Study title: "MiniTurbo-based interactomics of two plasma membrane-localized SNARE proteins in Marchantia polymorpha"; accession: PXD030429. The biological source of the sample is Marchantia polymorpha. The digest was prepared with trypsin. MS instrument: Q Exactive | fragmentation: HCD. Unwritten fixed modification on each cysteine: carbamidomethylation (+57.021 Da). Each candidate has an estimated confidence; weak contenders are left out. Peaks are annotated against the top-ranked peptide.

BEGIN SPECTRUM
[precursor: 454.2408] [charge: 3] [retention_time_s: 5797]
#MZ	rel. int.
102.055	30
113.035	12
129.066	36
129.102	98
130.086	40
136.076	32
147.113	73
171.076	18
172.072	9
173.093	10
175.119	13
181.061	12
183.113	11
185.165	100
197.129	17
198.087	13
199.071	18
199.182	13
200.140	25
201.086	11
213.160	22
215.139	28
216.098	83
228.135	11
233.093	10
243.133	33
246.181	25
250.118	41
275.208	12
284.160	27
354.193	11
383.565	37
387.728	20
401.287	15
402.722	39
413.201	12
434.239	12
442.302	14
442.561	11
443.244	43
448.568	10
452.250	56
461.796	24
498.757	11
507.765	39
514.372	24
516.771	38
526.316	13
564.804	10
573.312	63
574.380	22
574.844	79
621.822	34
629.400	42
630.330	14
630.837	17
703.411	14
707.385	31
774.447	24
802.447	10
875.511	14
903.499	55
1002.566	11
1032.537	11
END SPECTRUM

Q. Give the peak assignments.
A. y(1) 147.113; y(2) 275.208; y(6) 703.411; y(7) 774.447; y(7) 2+ 387.728; y(8) 903.499; y(8) 2+ 452.250; y(9) 1032.537; y(9) 2+ 516.771; y(10) 2+ 573.312; y(11) 2+ 630.330; b(2) 216.098; y(1)-H2O 129.102; y(1)-NH3 130.086; y(8)-H2O 2+ 443.244; y(9)-H2O 2+ 507.765; y(10)-NH3 2+ 564.804; y(11)-NH3 2+ 621.822; b(2)-H2O 198.087; b(2)-NH3 199.071; prec-NH3 3+ 448.568; immonium E 102.055; y(11) 2+ isotope 630.837

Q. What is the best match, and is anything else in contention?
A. TNLEEAEGNKKK, probability 99%

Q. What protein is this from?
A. ATP synthase epsilon chain, chloroplastic (atpE, P06285), residues 100 to 111.

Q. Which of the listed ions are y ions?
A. y1, y2, y6, y7, y8, y9, y10 and y11.